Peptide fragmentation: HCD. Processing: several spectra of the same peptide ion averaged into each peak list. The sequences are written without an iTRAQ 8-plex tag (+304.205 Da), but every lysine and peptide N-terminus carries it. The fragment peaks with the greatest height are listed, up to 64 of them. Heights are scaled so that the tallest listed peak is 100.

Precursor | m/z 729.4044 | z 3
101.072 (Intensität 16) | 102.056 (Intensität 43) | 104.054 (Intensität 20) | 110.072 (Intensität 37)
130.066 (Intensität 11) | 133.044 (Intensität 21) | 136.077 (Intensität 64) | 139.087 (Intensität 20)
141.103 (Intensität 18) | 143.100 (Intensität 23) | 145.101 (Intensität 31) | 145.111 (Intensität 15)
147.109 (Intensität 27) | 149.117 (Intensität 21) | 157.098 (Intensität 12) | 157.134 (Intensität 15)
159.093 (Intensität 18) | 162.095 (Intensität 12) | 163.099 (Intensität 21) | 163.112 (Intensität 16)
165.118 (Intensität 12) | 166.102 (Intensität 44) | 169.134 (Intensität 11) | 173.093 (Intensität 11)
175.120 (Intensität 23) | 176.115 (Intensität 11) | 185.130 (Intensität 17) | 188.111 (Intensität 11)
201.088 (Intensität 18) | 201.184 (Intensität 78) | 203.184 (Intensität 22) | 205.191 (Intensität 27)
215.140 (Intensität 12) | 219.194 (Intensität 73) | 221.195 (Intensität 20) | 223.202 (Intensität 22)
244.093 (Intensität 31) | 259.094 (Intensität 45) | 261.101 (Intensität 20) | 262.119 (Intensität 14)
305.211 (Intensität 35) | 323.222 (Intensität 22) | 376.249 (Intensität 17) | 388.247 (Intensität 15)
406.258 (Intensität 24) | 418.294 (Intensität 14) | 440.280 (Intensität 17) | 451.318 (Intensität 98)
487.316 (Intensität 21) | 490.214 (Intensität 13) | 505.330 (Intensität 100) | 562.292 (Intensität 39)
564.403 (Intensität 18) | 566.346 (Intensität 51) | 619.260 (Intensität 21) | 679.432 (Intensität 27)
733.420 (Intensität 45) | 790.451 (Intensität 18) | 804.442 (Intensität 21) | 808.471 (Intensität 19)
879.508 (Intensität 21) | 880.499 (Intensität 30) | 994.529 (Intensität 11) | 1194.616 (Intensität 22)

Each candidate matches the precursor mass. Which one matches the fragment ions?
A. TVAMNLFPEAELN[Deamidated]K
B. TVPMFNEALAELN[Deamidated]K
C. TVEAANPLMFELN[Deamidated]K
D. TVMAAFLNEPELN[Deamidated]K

Candidate B. Matching the b and y ions to the spectrum gives 7 for A, 11 for B, 6 for C and 6 for D.

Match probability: 99%
Assignments: [(505.330, "b2"), (451.318, "y1"), (566.346, "y2"), (733.420, "b4"), (102.056, "Imm-E"), (305.211, "whole tag"), (880.499, "b5"), (679.432, "y3"), (406.258, "b1"), (1194.616, "b8"), (487.316, "b2-H2O"), (879.508, "y5"), (619.260, "internal PMFNE"), (104.054, "Imm-M"), (808.471, "y4"), (790.451, "y4-H2O"), (490.214, "internal PMFN"), (994.529, "b6")]